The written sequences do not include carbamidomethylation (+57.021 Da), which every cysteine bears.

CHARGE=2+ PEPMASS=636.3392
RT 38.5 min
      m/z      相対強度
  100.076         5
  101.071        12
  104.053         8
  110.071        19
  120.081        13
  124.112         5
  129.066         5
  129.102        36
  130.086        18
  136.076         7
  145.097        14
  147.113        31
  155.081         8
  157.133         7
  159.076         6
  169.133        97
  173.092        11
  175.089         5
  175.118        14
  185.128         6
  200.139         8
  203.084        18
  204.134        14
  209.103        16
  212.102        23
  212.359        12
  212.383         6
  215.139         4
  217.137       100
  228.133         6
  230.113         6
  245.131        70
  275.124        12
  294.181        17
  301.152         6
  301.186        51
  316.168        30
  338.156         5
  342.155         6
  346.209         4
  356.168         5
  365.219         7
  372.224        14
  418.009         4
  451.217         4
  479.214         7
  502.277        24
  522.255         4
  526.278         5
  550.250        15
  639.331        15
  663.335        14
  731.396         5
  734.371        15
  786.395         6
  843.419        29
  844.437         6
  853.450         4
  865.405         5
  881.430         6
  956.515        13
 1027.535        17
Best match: IMALGFHHAFK
Chance of being right: 0.99
Modifications: none | Error: -0.5 ppm | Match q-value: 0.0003
Fragment assignments:
147.11: y1
294.18: y2
365.22: y3
502.28: y4
639.33: y5
786.40: y6
843.42: y7
956.52: y8
1027.54: y9
245.13: b2
316.17: b3
129.10: y1-H2O
130.09: y1-NH3
217.14: a2
157.13: int AL-CO
175.09: int MA-CO
185.13: int AL
203.08: int MA
209.10: int HA
275.12: int HH
342.16: int GFH
356.17: int HAF
479.21: int GFHH
104.05: immonium M
110.07: immonium H
120.08: immonium F

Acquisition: The sample is from Hyphomicrobium sp. MC8b. Experimental condition: strain: MC8b; material: cells; medium: mineral minimal medium; time: exponential phase; genome: PRJEB40967. Protease used: trypsin. Spectrometer: Q Exactive HF.